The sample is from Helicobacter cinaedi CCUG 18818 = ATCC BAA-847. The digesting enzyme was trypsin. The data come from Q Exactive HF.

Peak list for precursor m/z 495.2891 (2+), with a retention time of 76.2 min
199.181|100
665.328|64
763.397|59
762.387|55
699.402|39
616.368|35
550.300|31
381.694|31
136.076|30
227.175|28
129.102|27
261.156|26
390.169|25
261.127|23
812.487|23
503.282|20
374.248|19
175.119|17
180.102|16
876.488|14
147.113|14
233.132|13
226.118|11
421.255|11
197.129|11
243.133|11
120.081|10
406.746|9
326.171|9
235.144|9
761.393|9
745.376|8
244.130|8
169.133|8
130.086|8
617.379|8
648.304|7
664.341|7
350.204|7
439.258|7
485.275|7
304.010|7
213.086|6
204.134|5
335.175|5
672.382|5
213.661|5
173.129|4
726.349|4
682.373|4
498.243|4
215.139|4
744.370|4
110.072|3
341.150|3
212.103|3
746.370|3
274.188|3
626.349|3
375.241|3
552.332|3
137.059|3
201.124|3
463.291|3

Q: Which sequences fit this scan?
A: ILM[Oxidation]IELNK
Chance of being right: 99%
Also possible: none

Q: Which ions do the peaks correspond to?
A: y1-H2O = 129.102 | y1-NH3 = 130.086 | y1 = 147.113 | a2 = 199.181 | b2 = 227.175 | y2-NH3 = 244.130 | y2 = 261.156 | internal M[Oxidation]IE = 390.169 | precursor-CH4SO++ = 463.291 | y4-H2O = 485.275 | y4 = 503.282 | y5 = 616.368 | y6-CH4SO = 699.402 | y6-NH3 = 746.370 | y6 = 763.397 | y7-CH4SO = 812.487 | y7 = 876.488

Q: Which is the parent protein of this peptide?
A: 2-oxoglutarate-acceptor oxidoreductase subunit (oorA, A0AAI8MNW6), residues 329 to 336.

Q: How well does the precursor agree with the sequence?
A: The mass error is +1.0 ppm, as the calculated m/z is 495.2886.

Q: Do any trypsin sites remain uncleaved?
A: No missed sites.

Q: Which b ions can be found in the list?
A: b2.